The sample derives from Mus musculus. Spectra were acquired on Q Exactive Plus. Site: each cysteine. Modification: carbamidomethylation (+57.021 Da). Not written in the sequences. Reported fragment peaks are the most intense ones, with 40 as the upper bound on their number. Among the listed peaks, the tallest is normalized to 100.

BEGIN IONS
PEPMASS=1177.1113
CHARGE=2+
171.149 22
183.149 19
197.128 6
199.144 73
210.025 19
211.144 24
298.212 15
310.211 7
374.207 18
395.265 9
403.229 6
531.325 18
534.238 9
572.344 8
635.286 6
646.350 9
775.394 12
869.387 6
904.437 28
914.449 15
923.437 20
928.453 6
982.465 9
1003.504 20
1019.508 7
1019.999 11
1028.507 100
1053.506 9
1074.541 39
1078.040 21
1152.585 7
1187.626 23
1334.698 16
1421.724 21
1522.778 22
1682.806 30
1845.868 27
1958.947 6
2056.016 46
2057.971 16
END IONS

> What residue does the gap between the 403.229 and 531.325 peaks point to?
The two peaks differ by 128.096; this matches lysine (K), residue mass 128.095.

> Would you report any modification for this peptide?
No.

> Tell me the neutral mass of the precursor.
The value is 2352.208 Da, the product of (m/z − 1.00728) and 2.

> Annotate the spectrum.
* 403.229 = y3
* 531.325 = y4
* 646.350 = y5
* 775.394 = y6
* 904.437 = y7
* 1003.504 = y8
* 1074.541 = y9
* 1187.626 = y10
* 1334.698 = y11
* 1421.724 = y12
* 1522.778 = y13
* 1682.806 = y14
* 1845.868 = y15
* 923.437 = y15^2
* 1958.947 = y16
* 2056.016 = y17
* 1028.507 = y17^2
* 1078.040 = y18^2
* 199.144 = b2
* 298.212 = b3
* 395.265 = b4
* 1019.999 = y17-NH3^2
* 171.149 = a2
* 183.149 = internal-PI-CO
* 197.128 = internal-VP
* 211.144 = internal-PI
* 310.211 = internal-VPI
* 374.207 = internal-PIY
* 534.238 = internal-PIYC
* 635.286 = internal-PIYCT

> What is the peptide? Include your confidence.
VVVPIYCTSFLAVEEDKQQK
How sure: 99%

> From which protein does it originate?
Calcium homeostasis endoplasmic reticulum protein (Cherp, Q8CGZ0), residues 240 to 259.

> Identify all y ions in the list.
y3, y4, y5, y6, y7, y8, y9, y10, y11, y12, y13, y14, y15, y16, y17 and y18.

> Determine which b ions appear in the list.
b2, b3 and b4.

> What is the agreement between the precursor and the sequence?
Against the calculated m/z of 1177.1090, the error is +1.9 ppm.